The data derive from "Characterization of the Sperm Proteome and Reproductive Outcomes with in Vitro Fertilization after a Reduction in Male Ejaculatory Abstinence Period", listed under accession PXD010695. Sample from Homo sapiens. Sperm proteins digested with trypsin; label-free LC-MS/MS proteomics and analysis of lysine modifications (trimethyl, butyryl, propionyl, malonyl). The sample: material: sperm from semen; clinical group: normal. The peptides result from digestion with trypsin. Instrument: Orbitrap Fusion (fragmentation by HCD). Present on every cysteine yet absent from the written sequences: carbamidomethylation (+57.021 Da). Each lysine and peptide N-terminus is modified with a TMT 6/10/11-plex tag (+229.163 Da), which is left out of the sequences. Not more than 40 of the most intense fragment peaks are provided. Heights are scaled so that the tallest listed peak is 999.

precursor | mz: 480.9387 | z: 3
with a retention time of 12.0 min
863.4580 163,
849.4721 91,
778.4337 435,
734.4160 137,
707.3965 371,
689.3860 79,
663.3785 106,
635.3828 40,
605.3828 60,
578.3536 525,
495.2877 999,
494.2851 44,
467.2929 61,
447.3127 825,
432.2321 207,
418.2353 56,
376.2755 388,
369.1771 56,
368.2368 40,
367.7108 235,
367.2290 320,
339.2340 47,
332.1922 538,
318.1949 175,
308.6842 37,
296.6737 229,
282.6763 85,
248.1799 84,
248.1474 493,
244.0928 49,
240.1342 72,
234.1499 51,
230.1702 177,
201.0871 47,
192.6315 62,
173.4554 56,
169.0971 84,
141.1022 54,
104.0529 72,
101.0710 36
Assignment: HQPAAEMAK, probability 0.99
Formula: C57[13C]8H107N15[15N]2O17S | Mass error: -1.2 ppm | Intensity explained: 90% | Cleavages seen: 8 of 8 | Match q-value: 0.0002 | Source protein: Protein SPMIP9 (SPMIP9, Q96LM6) | Protein positions: 140-148 | Taxon: Homo sapiens | Neutral mass: 1439.794 Da | Residues whose order the peaks leave open: none
Peak assignments:
495.2877	b2
447.3127	y2
332.1922	b4 2+
578.3536	y3
248.1474	b2 2+
778.4337	y5
376.2755	y1
707.3965	y4
367.2290	b1
367.7108	b5 2+
296.6737	b3 2+
432.2321	b6 2+
230.1702	intact tag
863.4580	b6
734.4160	b5
663.3785	b4
849.4721	y6
169.0971	int. PA
689.3860	y4-H2O
240.1342	int. PAA
104.0529	imm. M
467.2929	a2
369.1771	int. PAAE
141.1022	int. PA-CO
201.0871	int. AE
339.2340	a1
635.3828	a4
101.0710	imm. Q